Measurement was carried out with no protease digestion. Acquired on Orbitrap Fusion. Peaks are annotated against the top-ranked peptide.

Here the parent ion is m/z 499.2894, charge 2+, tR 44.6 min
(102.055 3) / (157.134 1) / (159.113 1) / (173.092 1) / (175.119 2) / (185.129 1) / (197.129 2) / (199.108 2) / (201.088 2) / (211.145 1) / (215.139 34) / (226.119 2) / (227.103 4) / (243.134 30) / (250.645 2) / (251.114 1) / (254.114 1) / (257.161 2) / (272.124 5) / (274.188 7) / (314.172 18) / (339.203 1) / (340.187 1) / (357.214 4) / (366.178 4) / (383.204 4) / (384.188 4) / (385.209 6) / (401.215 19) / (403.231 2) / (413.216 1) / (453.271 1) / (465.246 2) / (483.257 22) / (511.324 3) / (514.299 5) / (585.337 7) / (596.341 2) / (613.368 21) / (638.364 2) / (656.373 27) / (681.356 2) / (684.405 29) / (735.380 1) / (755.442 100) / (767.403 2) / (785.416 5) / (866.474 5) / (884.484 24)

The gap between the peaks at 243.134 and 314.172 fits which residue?
Difference 71.038, in line with alanine (A) (residue mass 71.037).

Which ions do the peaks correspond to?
{"y2 +RV": 274.188, "y3 +E": 403.231, "y4++ +P": 250.645, "y5 +I": 613.368, "y6 +A": 684.405, "y7 +A": 755.442, "y8 +E": 884.484, "b2 +LE": 243.134, "b3 +A": 314.172, "b4 +A": 385.209, "y2-NH3": 257.161, "y4-NH3": 483.257, "y5-NH3": 596.341, "y8-H2O": 866.474, "a2": 215.139, "a4": 357.214, "AI-CO internal": 157.134, "EA-CO internal": 173.092, "AI internal": 185.129, "PE-CO internal": 199.108, "EA internal": 201.088, "IP internal": 211.145, "PE internal": 227.103, "EAA-H2O internal": 254.114, "EAA internal": 272.124, "IPE internal": 340.187, "PER internal": 383.204, "imm E": 102.055}

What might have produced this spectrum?
LEAAIPERV
Confidence in the match: 0.99

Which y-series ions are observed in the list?
y2, y3, y4, y5, y6, y7 and y8.

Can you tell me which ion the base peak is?
The m/z 755.442 peak is y7, meaning the last 7 residues (AAIPERV), charge 1+.